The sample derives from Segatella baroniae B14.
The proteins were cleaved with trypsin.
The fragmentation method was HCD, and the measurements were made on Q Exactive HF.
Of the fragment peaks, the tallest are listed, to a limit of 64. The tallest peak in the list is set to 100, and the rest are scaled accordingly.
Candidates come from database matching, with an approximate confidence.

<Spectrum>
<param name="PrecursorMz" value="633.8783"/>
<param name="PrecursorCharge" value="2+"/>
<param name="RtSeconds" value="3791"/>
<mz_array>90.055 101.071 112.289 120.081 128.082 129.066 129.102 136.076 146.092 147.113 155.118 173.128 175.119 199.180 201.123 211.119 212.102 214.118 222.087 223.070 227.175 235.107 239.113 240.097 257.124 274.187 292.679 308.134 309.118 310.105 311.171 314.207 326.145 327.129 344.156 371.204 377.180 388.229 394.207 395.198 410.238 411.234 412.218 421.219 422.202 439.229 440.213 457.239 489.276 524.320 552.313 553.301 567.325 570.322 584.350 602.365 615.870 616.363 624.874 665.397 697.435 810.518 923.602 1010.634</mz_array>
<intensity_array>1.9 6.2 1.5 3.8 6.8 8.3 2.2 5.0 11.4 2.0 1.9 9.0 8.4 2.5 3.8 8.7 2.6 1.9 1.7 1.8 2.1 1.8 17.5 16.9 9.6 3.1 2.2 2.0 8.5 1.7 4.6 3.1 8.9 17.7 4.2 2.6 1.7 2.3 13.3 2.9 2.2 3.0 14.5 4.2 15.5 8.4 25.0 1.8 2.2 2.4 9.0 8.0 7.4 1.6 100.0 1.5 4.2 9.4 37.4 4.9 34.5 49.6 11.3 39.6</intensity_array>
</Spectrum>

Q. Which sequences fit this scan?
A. QQSILIPVNVR
Probability correct: 0.99

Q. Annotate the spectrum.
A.
584.350,y(5)
810.518,y(7)
1010.634,y(9)
624.874,prec-H2O++
697.435,y(6)
440.213,b(4)-NH3
327.129,b(3)-NH3
239.113,b(2)-H2O
240.097,b(2)-NH3
923.602,y(8)
257.124,b(2)
552.313,b(5)-H2O
173.128,int(SI-CO)
326.145,b(3)-H2O
175.119,y(1)
439.229,b(4)-H2O
553.301,b(5)-NH3
567.325,y(5)-NH3
101.071,a(1)
665.397,b(6)-H2O
311.171,int(PVN)
344.156,b(3)
201.123,int(SI)
274.187,y(2)
314.207,int(SIL)
371.204,y(3)-NH3
199.180,int(IL-CO)
388.229,y(3)
292.679,y(5)++
410.238,int(PVNV)
227.175,int(IL)
214.118,int(VN)
457.239,b(4)
570.322,b(5)

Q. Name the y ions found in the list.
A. y1, y2, y3, y5, y6, y7, y8 and y9.

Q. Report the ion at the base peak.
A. m/z 584.350 is y(5): the last 5 residues (PVNVR), charge 1+.